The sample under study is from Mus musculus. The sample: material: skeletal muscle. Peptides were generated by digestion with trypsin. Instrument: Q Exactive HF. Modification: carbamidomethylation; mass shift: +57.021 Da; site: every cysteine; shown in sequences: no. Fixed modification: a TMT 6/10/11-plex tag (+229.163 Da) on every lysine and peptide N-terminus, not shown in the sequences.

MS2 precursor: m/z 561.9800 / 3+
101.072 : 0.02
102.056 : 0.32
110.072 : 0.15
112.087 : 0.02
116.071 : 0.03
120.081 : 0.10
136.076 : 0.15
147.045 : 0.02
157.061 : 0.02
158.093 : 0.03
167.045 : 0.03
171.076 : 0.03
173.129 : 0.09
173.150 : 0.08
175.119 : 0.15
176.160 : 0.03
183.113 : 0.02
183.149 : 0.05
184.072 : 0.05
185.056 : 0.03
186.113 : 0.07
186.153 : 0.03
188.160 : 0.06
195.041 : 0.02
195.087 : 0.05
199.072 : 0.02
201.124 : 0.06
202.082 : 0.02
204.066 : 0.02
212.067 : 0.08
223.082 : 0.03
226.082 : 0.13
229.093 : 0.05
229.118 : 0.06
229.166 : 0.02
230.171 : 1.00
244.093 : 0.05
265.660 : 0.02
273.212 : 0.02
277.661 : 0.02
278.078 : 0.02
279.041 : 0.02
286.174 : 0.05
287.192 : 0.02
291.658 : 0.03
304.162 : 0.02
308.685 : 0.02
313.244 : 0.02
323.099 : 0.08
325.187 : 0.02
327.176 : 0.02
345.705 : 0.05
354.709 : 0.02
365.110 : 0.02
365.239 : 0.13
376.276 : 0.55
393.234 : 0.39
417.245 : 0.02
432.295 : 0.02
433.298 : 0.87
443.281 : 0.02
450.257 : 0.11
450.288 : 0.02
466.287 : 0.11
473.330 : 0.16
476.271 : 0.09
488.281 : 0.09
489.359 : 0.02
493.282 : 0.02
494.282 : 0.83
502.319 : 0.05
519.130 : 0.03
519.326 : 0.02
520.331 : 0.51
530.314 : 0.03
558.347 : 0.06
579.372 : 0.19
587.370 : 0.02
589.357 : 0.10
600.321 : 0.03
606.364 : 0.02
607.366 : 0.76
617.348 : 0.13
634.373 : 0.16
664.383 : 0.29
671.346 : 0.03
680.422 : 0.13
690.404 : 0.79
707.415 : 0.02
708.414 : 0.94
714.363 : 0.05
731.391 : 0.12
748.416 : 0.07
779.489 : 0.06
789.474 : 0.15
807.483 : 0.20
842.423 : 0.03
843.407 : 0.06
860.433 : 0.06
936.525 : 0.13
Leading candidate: YTLTVENNSGK, 0.90
Formula: C68[13C]8H124N16[15N]2O24
Mass error: -3.8 ppm
Matched intensity: 77%
Backbone bonds with an ion: 10 of 10
Source protein: Titin (Ttn, A2ASS6)
Location: 30215-30225
Stretches of unproven order: none
Peak annotations: immonium E (102.056), immonium Y (136.076), internal TV-CO (173.129), internal TV-H2O (183.113), internal NS-H2O (184.072), internal TV (201.124), internal NS (202.082), internal EN-H2O (226.082), internal NN (229.093), internal VE (229.118), whole tag (230.171), internal EN (244.093), y4-H2O 2+ (308.685), a1 (365.239), y1 (376.276), b1 (393.234), y2 (433.298), a2 (466.287), b2-H2O (476.271), b2 (494.282), y3-H2O (502.319), y3 (520.331), a3 (579.372), b3-H2O (589.357), b3 (607.366), y4-NH3 (617.348), y4 (634.373), a4 (680.422), b4-H2O (690.404), b4 (708.414), y5-NH3 (731.391), y5 (748.416), a5 (779.489), b5-H2O (789.474), b5 (807.483), y6-NH3 (860.433), b6 (936.525)